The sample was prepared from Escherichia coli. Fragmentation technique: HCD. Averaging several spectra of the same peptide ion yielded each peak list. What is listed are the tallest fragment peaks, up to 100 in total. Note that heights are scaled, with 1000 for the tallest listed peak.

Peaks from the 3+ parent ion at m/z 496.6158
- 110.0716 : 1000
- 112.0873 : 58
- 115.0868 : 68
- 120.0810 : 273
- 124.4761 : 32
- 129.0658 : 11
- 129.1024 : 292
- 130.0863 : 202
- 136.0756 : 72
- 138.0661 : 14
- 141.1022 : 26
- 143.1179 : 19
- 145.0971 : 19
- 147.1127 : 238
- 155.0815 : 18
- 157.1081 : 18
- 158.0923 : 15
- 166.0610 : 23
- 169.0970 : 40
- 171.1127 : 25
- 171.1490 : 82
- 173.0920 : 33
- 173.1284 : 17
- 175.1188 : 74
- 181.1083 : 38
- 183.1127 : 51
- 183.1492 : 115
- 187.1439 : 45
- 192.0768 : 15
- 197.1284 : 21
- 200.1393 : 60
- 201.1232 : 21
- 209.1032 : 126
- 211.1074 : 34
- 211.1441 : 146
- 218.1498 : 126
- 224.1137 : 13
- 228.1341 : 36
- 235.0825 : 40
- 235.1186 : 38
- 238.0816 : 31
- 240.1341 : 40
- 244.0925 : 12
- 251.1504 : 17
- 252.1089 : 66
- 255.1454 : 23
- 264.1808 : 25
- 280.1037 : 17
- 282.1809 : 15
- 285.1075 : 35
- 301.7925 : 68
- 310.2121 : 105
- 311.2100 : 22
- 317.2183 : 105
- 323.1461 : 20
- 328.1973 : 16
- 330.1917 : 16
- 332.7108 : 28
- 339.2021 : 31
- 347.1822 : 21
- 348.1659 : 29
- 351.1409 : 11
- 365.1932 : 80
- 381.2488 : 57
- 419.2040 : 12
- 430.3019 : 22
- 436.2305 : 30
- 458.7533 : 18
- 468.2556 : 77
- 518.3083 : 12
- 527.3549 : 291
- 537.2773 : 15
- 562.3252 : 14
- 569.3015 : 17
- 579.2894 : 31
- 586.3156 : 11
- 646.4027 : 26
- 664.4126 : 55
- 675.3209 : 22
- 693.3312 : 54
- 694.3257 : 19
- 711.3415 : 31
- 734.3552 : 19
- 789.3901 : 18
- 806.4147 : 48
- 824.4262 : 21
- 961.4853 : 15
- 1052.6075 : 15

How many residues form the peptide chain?
Length: 14 residues.

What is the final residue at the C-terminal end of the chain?
Lysine, symbol K.

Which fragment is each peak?
110.0716 [immonium H] | 129.1024 [y1-H2O] | 130.0863 [y1-NH3] | 143.1179 [int VA-CO] | 145.0971 [int AT-CO] | 147.1127 [y1] | 155.0815 [int AT-H2O] | 171.1127 [int VA] | 173.0920 [int AT] | 181.1083 [int HA-CO] | 183.1492 [int PI-CO] | 200.1393 [a2] | 201.1232 [y2-NH3] | 209.1032 [int HA] | 211.1074 [b2-NH3] | 211.1441 [int PI] | 218.1498 [y2] | 224.1137 [int NH-CO] | 228.1341 [b2] | 235.1186 [int HP] | 251.1504 [int IH] | 252.1089 [int NH] | 264.1808 [y5^2] | 310.2121 [int PIV] | 311.2100 [int PIV 13C] | 317.2183 [y3] | 323.1461 [int NHA] | 332.7108 [y6^2] | 347.1822 [b3-H2O] | 348.1659 [b3-NH3] | 365.1932 [b3] | 381.2488 [int PIVA] | 419.2040 [b4-NH3] | 430.3019 [y4] | 436.2305 [b4] | 527.3549 [y5] | 537.2773 [b5] | 562.3252 [y11^2] | 586.3156 [b11^2] | 664.4126 [y6] | 693.3312 [b7-H2O] | 694.3257 [b7-H2O 13C] | 711.3415 [b7] | 806.4147 [b8-H2O] | 824.4262 [b8] | 961.4853 [b9] | 1052.6075 [y10]

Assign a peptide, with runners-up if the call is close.
INHATSSIHPIVAK
Match confidence: very high
Competing matches: none